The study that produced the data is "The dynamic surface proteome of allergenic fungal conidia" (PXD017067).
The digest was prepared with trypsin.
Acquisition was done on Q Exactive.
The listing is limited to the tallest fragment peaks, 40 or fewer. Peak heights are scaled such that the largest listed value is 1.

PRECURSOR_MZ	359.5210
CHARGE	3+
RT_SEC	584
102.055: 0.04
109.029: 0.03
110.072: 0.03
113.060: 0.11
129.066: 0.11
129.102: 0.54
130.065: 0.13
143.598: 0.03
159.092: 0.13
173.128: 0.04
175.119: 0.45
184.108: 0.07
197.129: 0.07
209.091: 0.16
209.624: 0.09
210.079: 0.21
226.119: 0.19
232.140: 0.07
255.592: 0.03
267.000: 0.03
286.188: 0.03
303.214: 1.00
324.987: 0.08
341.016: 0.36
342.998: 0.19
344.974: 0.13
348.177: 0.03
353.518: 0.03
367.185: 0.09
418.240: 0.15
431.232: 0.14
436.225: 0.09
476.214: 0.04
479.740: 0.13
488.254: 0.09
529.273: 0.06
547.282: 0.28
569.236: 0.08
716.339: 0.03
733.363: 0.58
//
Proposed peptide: TNKWEDKR - firm, 99%
Molecular formula: C46H73N15O15 | Calculated mass: 1075.5411 Da | Precursor mass error: +0.1 ppm | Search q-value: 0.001 | Protein: Ribonuclease mitogillin (mitF, P67875)
Peak labels: imm E at 102.06; y2-NH3^2+ at 143.60; imm W at 159.09; y1 at 175.12; y3^2+ at 209.62; y2-NH3 at 286.19; y2 at 303.21; precursor-H2O^3+ at 353.52; y5^2+ at 367.19; y3 at 418.24; y6^2+ at 431.23; y7-NH3^2+ at 479.74; y7^2+ at 488.25; y4-H2O at 529.27; y4 at 547.28; y5-NH3 at 716.34; y5 at 733.36